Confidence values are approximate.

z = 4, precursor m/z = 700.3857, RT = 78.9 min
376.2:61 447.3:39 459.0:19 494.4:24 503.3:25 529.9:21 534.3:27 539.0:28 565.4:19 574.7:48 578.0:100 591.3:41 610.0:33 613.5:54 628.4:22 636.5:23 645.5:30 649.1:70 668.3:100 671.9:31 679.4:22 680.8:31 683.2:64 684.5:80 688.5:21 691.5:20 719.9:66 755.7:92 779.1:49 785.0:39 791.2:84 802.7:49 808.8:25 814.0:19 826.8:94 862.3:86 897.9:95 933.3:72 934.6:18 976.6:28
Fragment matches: [(578.0, "b8++"), (897.9, "b17++"), (826.8, "b15++"), (755.7, "b13++"), (862.3, "b16++"), (791.2, "b14++"), (684.5, "b11++"), (933.3, "b18++"), (649.1, "b10++"), (719.9, "b12++"), (376.2, "y1+"), (613.5, "b9++"), (591.3, "y4+"), (447.3, "y2+"), (680.8, "y13++"), (645.5, "y12++"), (539.0, "y9++"), (976.6, "b19++"), (534.3, "y3+"), (503.3, "y8++"), (636.5, "y12-H2O++"), (628.4, "b3+"), (814.0, "y17-H2O++"), (934.6, "y7+")]
Sequence: [TMT6plex]-DK[Acetyl]LAQQQAAAAAAAAAAASQQGSAK[TMT6plex]
Chance of being right: 99%
Mods: a TMT 6/10/11-plex tag on the N-terminus, acetylation on K2 and a TMT 6/10/11-plex tag on K25
Share of listed intensity explained: 69%
Bonds covered: 17 of 24
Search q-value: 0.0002
Protein: F-box-like/WD repeat-containing protein TBL1XR1 (TBL1XR1, Q9BZK7)
Residues: 101-125
Species: Homo sapiens
Neutral mass: 2797.514 Da
Residues whose order the peaks leave open: D1-L3, A4-A8

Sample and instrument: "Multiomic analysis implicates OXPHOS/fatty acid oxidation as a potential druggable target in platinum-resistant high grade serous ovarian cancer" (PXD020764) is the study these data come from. Origin (species): Homo sapiens. Conditions of this sample: material: cells; health: high grade serous ovarian cancer; extract: acetyl-lysine peptide enrichment (acetylome); multiplexed conditions: cell line pairs (platinum-sensitive and resistant), carboplatin 8 h, 24 h or vehicle, plus bridge channel. The peptides come from proteins digested with trypsin. How were the spectra acquired? On Orbitrap Fusion, using CID. MS2 resolution: low (0.5 m/z tolerance).